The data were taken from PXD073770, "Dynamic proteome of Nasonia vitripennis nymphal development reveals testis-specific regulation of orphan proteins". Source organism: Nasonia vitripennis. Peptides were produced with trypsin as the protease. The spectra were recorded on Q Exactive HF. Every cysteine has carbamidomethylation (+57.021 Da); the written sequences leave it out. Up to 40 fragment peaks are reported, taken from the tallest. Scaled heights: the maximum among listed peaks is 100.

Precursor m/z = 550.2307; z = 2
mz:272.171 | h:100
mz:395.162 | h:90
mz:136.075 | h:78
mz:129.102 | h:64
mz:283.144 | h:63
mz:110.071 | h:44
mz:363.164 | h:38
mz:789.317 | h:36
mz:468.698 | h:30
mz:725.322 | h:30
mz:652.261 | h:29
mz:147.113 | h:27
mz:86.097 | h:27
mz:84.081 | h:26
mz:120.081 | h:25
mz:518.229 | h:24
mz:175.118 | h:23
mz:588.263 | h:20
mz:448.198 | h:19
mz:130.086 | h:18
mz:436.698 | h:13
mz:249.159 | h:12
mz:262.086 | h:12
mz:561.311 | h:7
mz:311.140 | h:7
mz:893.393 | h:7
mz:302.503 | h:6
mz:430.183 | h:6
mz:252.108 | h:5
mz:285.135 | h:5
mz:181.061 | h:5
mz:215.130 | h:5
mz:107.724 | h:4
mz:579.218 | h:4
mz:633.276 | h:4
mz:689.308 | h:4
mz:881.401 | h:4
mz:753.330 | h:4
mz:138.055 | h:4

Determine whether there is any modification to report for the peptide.
Yes, it has oxidation on M6.

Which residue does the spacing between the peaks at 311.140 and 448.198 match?
The peaks are 137.058 apart, matching histidine (H) with residue mass 137.059.

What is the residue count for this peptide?
Residues: 8.

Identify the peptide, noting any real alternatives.
YFHNEM(ox)DK - 0.95

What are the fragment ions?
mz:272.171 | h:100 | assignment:none
mz:395.162 | h:90 | assignment:y6++
mz:136.075 | h:78 | assignment:immonium Y
mz:129.102 | h:64 | assignment:y1-H2O+
mz:283.144 | h:63 | assignment:a2+
mz:110.071 | h:44 | assignment:immonium H
mz:363.164 | h:38 | assignment:y6-CH4SO++
mz:789.317 | h:36 | assignment:y6+
mz:468.698 | h:30 | assignment:y7++
mz:725.322 | h:30 | assignment:y6-CH4SO+
mz:652.261 | h:29 | assignment:y5+
mz:147.113 | h:27 | assignment:y1+
mz:86.097 | h:27 | assignment:none
mz:84.081 | h:26 | assignment:immonium K-NH3
mz:120.081 | h:25 | assignment:immonium F
mz:518.229 | h:24 | assignment:precursor-CH4SO++
mz:175.118 | h:23 | assignment:none
mz:588.263 | h:20 | assignment:y5-CH4SO+
mz:448.198 | h:19 | assignment:b3+
mz:130.086 | h:18 | assignment:y1-NH3+
mz:436.698 | h:13 | assignment:y7-CH4SO++
mz:249.159 | h:12 | assignment:none
mz:262.086 | h:12 | assignment:none
mz:561.311 | h:7 | assignment:none
mz:311.140 | h:7 | assignment:b2+
mz:893.393 | h:7 | assignment:none
mz:302.503 | h:6 | assignment:none
mz:430.183 | h:6 | assignment:b3-H2O+
mz:252.108 | h:5 | assignment:internal HN
mz:285.135 | h:5 | assignment:internal FH
mz:181.061 | h:5 | assignment:none
mz:215.130 | h:5 | assignment:none
mz:107.724 | h:4 | assignment:none
mz:579.218 | h:4 | assignment:none
mz:633.276 | h:4 | assignment:none
mz:689.308 | h:4 | assignment:none
mz:881.401 | h:4 | assignment:none
mz:753.330 | h:4 | assignment:none
mz:138.055 | h:4 | assignment:none

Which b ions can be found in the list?
b2 and b3.

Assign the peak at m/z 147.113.
That peak, m/z 147.113, is y1+: the last residue (K), charge 1+.

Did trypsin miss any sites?
Zero.

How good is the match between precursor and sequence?
Theoretical m/z = 550.2293, thus error = +2.5 ppm.